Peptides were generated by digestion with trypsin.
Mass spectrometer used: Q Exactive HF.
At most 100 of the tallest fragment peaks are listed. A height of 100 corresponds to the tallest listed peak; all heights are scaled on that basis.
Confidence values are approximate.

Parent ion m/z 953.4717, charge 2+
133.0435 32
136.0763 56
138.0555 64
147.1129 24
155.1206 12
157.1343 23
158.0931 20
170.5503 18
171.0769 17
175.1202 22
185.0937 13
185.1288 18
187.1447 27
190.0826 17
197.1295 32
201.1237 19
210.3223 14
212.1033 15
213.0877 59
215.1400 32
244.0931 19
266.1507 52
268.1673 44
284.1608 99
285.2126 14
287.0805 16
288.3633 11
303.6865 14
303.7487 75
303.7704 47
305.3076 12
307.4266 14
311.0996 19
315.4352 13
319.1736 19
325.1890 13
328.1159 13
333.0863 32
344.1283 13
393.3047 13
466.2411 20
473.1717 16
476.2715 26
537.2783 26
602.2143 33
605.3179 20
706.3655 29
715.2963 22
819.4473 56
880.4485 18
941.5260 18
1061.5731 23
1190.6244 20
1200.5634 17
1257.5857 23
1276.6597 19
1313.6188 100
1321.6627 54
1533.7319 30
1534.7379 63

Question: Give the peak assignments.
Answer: 147.1129 (y1 +K), 476.2715 (y4 +SEI), 605.3179 (y5 +E), 706.3655 (y6 +T), 819.4473 (y7 +L), 1061.5731 (y9 +EI), 1190.6244 (y10 +E), 1321.6627 (y11 +M), 1533.7319 (y13 +PD), 215.1400 (b2 +IT), 1200.5634 (b11), 197.1295 (b2-H2O), 284.1608 (b3-H2O), 187.1447 (a2), 344.1283 (internal-PDM), 473.1717 (internal-PDME), 602.2143 (internal-PDMEE), 715.2963 (internal-PDMEEI)

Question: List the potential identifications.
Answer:
* ITSAPDMEEILTESEIK: firm, 99%

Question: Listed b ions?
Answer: b2 and b11.

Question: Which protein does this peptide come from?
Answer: Translin associated factor X (TSNAX, A0A9L0SKR5), residues 77 to 93 (shared; other genes: 1).

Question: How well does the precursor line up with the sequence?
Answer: 0.0 ppm, based on a calculated m/z of 953.4717.

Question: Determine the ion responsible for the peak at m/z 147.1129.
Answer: The ion observed at m/z 147.1129 is y1. It represents the last residue (K), charge 1+.